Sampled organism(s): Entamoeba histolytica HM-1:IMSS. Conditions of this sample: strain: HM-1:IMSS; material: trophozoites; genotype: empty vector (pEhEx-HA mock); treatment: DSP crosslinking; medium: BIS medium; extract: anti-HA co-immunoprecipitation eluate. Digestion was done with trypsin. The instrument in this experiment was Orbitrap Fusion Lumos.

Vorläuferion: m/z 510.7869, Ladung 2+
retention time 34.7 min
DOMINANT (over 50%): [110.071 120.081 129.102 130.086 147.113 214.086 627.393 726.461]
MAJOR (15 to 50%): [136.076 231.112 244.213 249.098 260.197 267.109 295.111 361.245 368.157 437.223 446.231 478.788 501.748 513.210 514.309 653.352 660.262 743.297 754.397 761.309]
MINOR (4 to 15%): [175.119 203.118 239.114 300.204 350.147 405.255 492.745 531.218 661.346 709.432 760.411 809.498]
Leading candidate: FM[Oxidation]VINRPK, probability 99%
PTMs: oxidation on M2; Molecular formula: C46H77N13O11S; Theoretical neutral mass: 1019.5586 Da; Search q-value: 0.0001; Taxon: Entamoeba histolytica; Measured neutral mass: 1019.559 Da
Ions assigned:
- y6, 726.461
- y1-H2O, 129.102
- y1, 147.113
- immonium F, 120.081
- y1-NH3, 130.086
- y5, 627.393
- b2, 295.111
- p-CH4SO^2, 478.788
- y4, 514.309
- b2-CH4SO, 231.112
- y7-CH4SO, 809.498
- y6-NH3, 709.432